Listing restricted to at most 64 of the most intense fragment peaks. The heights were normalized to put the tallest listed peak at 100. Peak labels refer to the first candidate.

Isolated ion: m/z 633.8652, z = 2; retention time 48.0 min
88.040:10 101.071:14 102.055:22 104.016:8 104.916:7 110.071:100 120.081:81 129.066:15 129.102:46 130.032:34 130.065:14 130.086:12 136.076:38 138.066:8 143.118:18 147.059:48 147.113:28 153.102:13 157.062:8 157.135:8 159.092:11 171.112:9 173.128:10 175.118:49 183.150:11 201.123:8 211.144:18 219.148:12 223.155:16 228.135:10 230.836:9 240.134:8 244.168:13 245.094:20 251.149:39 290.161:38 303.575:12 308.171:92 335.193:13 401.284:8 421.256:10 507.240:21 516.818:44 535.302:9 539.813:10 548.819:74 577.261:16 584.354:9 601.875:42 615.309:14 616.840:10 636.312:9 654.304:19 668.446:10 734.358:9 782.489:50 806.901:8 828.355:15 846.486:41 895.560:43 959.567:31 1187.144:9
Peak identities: 110.071 immonium H; 308.171 b3; 548.819 y9^2; 782.489 y7-CH4SO; 175.118 y1; 516.818 y9-CH4SO^2; 601.875 prec-CH4SO^2; 846.486 y7; 290.161 b3-H2O; 959.567 y8; 143.118 a2; 153.102 b2-H2O; 421.256 b4; 668.446 y6-CH4SO; 171.112 b2; 535.302 b5; 401.284 y3
Ranking:
- GLHLNM[Oxidation]ALILR (good, 90%)
Calculated monoisotopic mass: 1265.7278 Da
Mass error: -9.4 ppm
Share of listed intensity explained: 44%
Bond coverage: 6 of 10
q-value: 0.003
Protein: Epoxide hydrolase 1 (EPHX1, A0A3Q1M9R4)
Location: 304-314
Organism: Bos taurus
Stretches of unproven order: G1-L2, M6-L8

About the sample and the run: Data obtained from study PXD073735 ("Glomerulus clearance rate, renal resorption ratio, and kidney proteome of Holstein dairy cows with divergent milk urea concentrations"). organism=Bos taurus. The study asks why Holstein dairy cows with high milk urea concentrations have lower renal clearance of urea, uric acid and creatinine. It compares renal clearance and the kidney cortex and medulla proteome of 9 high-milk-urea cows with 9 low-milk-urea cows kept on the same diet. The sample: strain: German Holstein; material: kidney cortex and medulla; medium: total mixed ration, 15% crude protein. Peptides were generated by digestion with trypsin. Spectrometer: Q Exactive HF.